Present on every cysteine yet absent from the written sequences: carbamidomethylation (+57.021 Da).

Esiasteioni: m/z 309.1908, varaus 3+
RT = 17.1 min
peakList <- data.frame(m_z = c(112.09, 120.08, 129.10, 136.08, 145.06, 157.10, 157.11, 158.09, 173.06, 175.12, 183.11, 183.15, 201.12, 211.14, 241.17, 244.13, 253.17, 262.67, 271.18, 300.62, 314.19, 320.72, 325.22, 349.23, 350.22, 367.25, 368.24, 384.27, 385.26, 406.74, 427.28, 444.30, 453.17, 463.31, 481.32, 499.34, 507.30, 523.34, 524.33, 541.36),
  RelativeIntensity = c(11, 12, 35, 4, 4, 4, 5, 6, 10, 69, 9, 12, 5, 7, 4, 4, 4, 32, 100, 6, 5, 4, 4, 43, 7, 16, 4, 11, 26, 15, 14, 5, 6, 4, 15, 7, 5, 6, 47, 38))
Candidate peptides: {"IN(+0.98)GVPLRR": "99%"}
Chemical formula: C40H72N14O11
Error: +0.1 ppm
Bond coverage: 6 of 7
Fragment ions:
imm(R-NH3)	112.09
int(GV-CO)	129.10
int(N(+0.98)G-CO)	145.06
int(GV)	157.10
y1-H2O	157.11
y1-NH3	158.09
int(N(+0.98)G)	173.06
y1	175.12
int(PL-CO)	183.15
a2	201.12
int(PL)	211.14
y4-NH3^2	262.67
y4^2	271.18
y2-NH3	314.19
y5^2	320.72
y6^2	349.23
int(PLR)	367.25
y7^2	406.74
y3-NH3	427.28
y3	444.30
y4-H2O	523.34
y4-NH3	524.33
y4	541.36

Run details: Species sampled: Arabidopsis thaliana. Conditions of this sample: material: seedlings, 3 days old; strain: Col-0; genotype: pACTIN2::FLAG-eL18y transgenic; extract: anti-FLAG immunoprecipitate; method: in-gel digest, nanoLC-MS/MS Q Exactive. Digest: trypsin. The fragments were produced by HCD.